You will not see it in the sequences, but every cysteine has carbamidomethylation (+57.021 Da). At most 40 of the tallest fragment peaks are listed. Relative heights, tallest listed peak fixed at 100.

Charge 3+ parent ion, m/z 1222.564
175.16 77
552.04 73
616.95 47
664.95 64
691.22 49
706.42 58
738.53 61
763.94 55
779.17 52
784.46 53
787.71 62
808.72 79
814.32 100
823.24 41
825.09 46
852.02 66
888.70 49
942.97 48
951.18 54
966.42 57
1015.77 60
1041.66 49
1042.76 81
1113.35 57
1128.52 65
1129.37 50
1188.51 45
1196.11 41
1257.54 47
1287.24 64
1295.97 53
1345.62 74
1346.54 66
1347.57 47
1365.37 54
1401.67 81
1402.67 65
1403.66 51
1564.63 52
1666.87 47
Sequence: LMGSHM[+15.9949]SQNTEIEVAGLSVTYGSESNFNSQYLR - 0.60 / LM[+15.9949]GSHMSQNTEIEVAGLSVTYGSESNFNSQYLR - 0.30
Species: Danio rerio | Observed mass: 3664.670 Da
Assignments (first sequence):
175.16	y1
616.95	b11(2+)
1041.66	y8
1128.52	y9
1129.37	y9 iso1
1196.11	b23-H2O(2+)
1257.54	y10
1345.62	b12
1346.54	b12 iso1
1401.67	y12
1402.67	y12 iso1
1564.63	y13

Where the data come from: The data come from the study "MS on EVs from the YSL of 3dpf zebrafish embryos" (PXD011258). The sample was sourced from Danio rerio. Sample conditions: material: extracellular vesicles. Enzyme: trypsin. Instrument = LTQ Orbitrap; fragmentation = HCD. The fragment scans are low resolution (about ±0.5 m/z).